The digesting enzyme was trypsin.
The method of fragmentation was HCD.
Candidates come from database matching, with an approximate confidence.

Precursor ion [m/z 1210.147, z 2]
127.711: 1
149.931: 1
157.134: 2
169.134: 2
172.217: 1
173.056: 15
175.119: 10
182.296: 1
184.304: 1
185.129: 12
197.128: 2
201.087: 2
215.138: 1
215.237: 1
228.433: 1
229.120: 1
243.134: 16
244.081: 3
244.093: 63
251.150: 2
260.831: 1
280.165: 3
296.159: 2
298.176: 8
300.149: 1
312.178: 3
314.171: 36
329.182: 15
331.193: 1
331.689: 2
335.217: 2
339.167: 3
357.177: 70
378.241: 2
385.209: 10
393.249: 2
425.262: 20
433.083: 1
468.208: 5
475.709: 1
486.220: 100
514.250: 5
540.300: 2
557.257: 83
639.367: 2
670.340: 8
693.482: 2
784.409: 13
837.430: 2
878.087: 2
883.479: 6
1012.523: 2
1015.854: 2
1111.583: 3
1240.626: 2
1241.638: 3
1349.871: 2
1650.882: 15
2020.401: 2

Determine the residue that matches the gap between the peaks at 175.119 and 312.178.
Peak-to-peak difference 137.059; matches histidine (H), residue mass 137.059.

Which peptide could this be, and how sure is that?
  (+43.01)-EALEALVPVTIEVEVPFDLHR (99%)

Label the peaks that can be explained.
486.220 = b4, 557.257 = b5, 357.177 = b3, 244.093 = b2, 314.171 = ALE internal, 425.262 = y3, 243.134 = LE internal, 1650.882 = y14, 173.056 = b1, 329.182 = a3, 784.409 = y6, 185.129 = AL internal, 385.209 = ALEA internal, 175.119 = y1, 670.340 = b6, 298.176 = PVT internal, 883.479 = y7, 468.208 = b4-H2O, 312.178 = y2, 339.167 = b3-H2O, 1111.583 = y9, 280.165 = PVT-H2O internal, 540.300 = PVTIE internal, 296.159 = ALE-H2O internal, 169.134 = VP-CO internal, 197.128 = VP internal, 251.150 = LH internal, 201.087 = EA internal, 157.134 = AL-CO internal, 639.367 = PVTIEV internal, 1012.523 = y8, 1240.626 = y10, 215.138 = TI internal, 229.120 = EV internal